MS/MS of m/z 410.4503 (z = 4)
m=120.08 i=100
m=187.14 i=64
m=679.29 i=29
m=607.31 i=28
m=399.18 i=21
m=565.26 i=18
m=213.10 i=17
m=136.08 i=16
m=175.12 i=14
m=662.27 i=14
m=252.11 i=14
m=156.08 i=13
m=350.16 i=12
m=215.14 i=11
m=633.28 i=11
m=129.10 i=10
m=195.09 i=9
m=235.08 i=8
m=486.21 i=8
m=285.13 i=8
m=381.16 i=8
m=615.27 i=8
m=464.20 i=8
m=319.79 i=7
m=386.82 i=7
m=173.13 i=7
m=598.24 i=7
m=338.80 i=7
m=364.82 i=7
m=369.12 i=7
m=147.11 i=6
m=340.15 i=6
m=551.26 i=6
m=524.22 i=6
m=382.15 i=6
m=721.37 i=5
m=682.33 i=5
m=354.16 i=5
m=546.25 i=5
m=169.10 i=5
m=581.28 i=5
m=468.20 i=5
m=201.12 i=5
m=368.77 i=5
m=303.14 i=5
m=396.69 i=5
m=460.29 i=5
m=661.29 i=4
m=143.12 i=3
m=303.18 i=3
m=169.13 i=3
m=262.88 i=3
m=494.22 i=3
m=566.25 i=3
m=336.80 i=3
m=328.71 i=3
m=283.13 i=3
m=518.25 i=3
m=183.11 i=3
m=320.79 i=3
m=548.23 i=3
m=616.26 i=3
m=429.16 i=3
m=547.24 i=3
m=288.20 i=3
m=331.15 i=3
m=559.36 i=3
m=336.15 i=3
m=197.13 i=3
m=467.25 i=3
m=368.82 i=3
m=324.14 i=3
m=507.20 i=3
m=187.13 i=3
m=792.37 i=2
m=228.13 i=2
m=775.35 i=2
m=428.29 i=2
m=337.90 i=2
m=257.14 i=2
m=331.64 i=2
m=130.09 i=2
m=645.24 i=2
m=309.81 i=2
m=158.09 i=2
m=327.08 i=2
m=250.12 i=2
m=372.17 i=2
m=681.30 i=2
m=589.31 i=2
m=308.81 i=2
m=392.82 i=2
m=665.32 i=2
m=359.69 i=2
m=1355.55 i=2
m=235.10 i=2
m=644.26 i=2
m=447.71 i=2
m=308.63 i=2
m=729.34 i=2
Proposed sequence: FNHFSLTLNTNHGH - confident, 99%
Monoisotopic mass: 1637.7699 Da; Precursor mass error: +1.3 ppm; Intensity explained: 59%; Cleavages seen: 10 of 13; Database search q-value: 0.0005; From protein: Glucose-6-phosphate isomerase (GPI, P06744); Protein's organism: Homo sapiens; Measured neutral mass: 1637.772 Da; Termini: one end was not made by the enzyme; Stretches of unproven order: F1-H3, L6-T7
Annotation: 120.08 imm. F, 156.08 y1, 173.13 int SL-CO, 183.11 int SL-H2O, 187.14 int LT-CO, 195.09 y2-H2O, 197.13 int LT-H2O, 201.12 int SL, 213.10 y2, 215.14 int LT, 228.13 int LN, 252.11 int NH, 257.14 int HF-CO, 283.13 y5^2, 285.13 int HF, 331.15 y6-H2O^2, 331.64 y6-NH3^2, 340.15 y6^2, 350.16 y3, 354.16 int HFS-H2O, 372.17 int HFS, 381.16 b3-H2O, 382.15 b3-NH3, 396.69 y7^2, 399.18 b3, 464.20 y4, 486.21 int NHFS, 518.25 a4, 546.25 b4, 547.24 y5-H2O, 548.23 y5-NH3, 615.27 b5-H2O, 633.28 b5, 662.27 y6-NH3, 679.29 y6, 729.34 b6-NH3, 775.35 y7-NH3, 792.37 y7

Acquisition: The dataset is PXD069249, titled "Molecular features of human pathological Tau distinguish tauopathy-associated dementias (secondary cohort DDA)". Derived from Homo sapiens. Conditions of this sample: material: brain tissue, Brodmann area 39; extract: sarkosyl-insoluble fraction; clinical group: progressive supranuclear palsy. Digestion: trypsin. MS/MS on Q Exactive HF, fragmentation by HCD.